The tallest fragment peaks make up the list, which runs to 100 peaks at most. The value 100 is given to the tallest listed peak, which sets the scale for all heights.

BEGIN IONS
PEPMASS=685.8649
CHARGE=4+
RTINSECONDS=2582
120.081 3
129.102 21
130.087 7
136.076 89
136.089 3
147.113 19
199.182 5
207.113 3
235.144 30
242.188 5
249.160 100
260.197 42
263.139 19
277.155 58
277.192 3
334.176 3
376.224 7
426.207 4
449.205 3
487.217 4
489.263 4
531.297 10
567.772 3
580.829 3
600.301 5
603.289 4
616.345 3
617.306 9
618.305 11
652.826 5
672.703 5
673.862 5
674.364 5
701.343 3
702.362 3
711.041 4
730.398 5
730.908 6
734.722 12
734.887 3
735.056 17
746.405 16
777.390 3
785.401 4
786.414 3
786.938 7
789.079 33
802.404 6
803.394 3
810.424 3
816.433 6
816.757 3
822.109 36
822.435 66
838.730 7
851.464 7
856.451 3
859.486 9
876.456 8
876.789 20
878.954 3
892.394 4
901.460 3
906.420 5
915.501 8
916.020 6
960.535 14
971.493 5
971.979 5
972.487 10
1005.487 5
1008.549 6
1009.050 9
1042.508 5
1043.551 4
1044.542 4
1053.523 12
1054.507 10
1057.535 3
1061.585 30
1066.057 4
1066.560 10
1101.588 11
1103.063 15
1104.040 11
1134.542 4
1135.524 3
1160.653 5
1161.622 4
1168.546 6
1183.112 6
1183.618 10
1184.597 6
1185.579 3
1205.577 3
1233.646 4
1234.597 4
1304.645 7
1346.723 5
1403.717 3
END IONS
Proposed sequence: LYVYADGEKEIIDAVTTLKENDIK
Certainty: 99%
Modified residues: none
Theoretical neutral mass: 2739.4218 Da
Matched intensity: 70%
Cleavages seen: 22 of 23
Source protein: Amidohydrolase 3 (Celly_0273, F0RH70)
Organism: Cellulophaga lytica
Stretches of unproven order: G7-E8
Peak annotations: 249.160 is a2 | 136.076 is Y immonium | 277.155 is b2 | 260.197 is y2 | 822.109 is y22^3 | 789.079 is y21^3 | 1061.585 is y9 | 235.144 is YV-CO internal | 129.102 is y1-H2O | 876.789 is y23^3 iso1 | 263.139 is YV internal | 147.113 is y1 | 735.056 is y20^3 iso1 | 746.405 is y6 | 960.535 is y8 | 734.722 is y20^3 | 1101.588 is y20^2 | 618.305 is y5 | 531.297 is y9^2 | 1183.618 is b21^2 | 859.486 is y7 | 1009.050 is y18^2 iso1 | 915.501 is y16^2 | 876.456 is y23^3 | 376.224 is b3 | 130.087 is y1-NH3 | 851.464 is y15^2 | 786.938 is y14^2 | 1168.546 is b10 | 1008.549 is y18^2 | 1183.112 is y21^2 | 1346.723 is y12 | 600.301 is y5-H2O | 730.398 is y13^2 | 1160.653 is y10 | 672.703 is y18^3 | 674.364 is y12^2 iso1 | 242.188 is y2-H2O | 673.862 is y12^2 | 489.263 is y4 | 711.041 is y19^3 | 1044.542 is y9-NH3 | 487.217 is KEND internal | 1066.057 is y19^2 | 616.345 is y11^2 | 334.176 is VYA internal | 449.205 is VYAD internal | 580.829 is y10^2 | 1057.535 is y19-NH3^2

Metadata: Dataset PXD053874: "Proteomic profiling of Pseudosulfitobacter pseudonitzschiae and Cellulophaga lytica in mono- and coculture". Species listed for the study: Cellulophaga lytica and Pseudosulfitobacter pseudonitzschiae. The sample: material: cells from agar colonies; medium: RMAR agar (1.2% agar). The enzyme used for digestion was trypsin. Spectra were acquired by HCD fragmentation; the instrument was Orbitrap Exploris 480.